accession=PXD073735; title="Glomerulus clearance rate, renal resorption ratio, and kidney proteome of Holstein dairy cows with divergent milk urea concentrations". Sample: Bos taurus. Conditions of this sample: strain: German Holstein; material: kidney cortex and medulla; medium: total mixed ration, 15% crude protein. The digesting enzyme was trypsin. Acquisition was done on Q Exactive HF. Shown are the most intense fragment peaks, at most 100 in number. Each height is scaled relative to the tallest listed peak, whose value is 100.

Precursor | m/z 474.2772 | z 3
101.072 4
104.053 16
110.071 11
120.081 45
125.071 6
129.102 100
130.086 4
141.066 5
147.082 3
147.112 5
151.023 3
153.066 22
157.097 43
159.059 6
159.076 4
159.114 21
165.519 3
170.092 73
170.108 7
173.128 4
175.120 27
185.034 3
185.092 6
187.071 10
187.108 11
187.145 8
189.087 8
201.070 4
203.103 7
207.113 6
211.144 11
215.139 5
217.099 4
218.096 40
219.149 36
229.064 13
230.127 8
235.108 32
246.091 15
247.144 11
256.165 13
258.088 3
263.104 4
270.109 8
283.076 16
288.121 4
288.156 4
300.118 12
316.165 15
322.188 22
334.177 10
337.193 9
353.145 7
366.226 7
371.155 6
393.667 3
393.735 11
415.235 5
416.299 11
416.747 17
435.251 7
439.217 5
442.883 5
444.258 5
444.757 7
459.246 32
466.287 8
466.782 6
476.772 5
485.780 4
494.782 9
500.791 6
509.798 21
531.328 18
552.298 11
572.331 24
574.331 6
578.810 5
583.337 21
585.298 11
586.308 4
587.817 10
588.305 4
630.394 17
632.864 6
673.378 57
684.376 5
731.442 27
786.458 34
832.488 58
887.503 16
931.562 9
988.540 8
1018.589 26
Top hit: GVVFSVTTVDLKR
Confidence: firm, 99%
Error: +0.8 ppm
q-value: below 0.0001
Protein's organism: Bos taurus
Observed mass: 1419.810 Da
Order taken from the database: G1-V2, L11-K12
Explained peaks:
* 120.081 = Imm-F
* 129.102 = a2
* 157.097 = b2
* 175.120 = y1
* 256.165 = b3
* 288.156 = int. SVT
* 316.165 = int. VFS-H2O
* 334.177 = int. VFS
* 366.226 = y6++
* 416.299 = y3
* 416.747 = y7++
* 466.287 = y8++
* 500.791 = y9-H2O++
* 509.798 = y9++
* 531.328 = y4
* 574.331 = y10-H2O++
* 583.337 = y10++
* 630.394 = y5
* 632.864 = y11++
* 731.442 = y6
* 832.488 = y7
* 931.562 = y8
* 1018.589 = y9